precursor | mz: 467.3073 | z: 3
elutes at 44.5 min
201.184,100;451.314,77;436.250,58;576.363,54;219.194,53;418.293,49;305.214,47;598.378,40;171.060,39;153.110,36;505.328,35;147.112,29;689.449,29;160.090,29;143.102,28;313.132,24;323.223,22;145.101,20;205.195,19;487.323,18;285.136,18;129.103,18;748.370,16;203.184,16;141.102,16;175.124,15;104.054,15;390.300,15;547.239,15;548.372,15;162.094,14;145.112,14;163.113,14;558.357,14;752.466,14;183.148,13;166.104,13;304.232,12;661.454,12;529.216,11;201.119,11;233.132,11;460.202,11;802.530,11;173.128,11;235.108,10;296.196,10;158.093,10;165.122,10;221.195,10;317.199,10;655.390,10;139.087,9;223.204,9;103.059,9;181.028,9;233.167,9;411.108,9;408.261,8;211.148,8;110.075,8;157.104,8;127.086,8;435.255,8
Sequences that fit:
- (+304.21)-LSAILFK(+304.21) (0.50)
- (+304.21)-LSALLFK(+304.21) (0.50)
Neutral mass: 1398.900 Da
Marked peaks (top candidate):
201.184,100 unassigned;451.314,77 y1;436.250,58 unassigned;576.363,54 b3;219.194,53 unassigned;418.293,49 b1;305.214,47 unassigned;598.378,40 y2;171.060,39 unassigned;153.110,36 unassigned;505.328,35 b2;147.112,29 unassigned;689.449,29 b4;160.090,29 unassigned;143.102,28 unassigned;313.132,24 unassigned;323.223,22 unassigned;145.101,20 unassigned;205.195,19 unassigned;487.323,18 b2-18;285.136,18 unassigned;129.103,18 unassigned;748.370,16 unassigned;203.184,16 unassigned;141.102,16 unassigned;175.124,15 unassigned;104.054,15 unassigned;390.300,15 a1;547.239,15 unassigned;548.372,15 a3;162.094,14 unassigned;145.112,14 unassigned;163.113,14 unassigned;558.357,14 b3-18;752.466,14 unassigned;183.148,13 unassigned;166.104,13 unassigned;304.232,12 unassigned;661.454,12 a4;529.216,11 unassigned;201.119,11 unassigned;233.132,11 unassigned;460.202,11 unassigned;802.530,11 b5;173.128,11 unassigned;235.108,10 unassigned;296.196,10 unassigned;158.093,10 unassigned;165.122,10 unassigned;221.195,10 unassigned;317.199,10 unassigned;655.390,10 unassigned;139.087,9 unassigned;223.204,9 unassigned;103.059,9 unassigned;181.028,9 unassigned;233.167,9 unassigned;411.108,9 unassigned;408.261,8 unassigned;211.148,8 unassigned;110.075,8 unassigned;157.104,8 unassigned;127.086,8 unassigned;435.255,8 unassigned

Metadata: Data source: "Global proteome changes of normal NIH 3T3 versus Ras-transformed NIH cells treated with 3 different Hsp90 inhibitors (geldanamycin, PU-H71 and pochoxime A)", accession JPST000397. Taxonomy: Mus musculus. Recorded for this sample: material: cultured fibroblast cells; time: 24 h treatment; medium: DMEM with 10% fetal bovine serum; mixed in run: normal NIH-3T3 and Ras-transformed NIH-3T3 cells treated with vehicle (DMSO), geldanamycin, PU-H71 or pochoxime A. Digestion of the proteins employed trypsin. Instrument = TripleTOF 5600.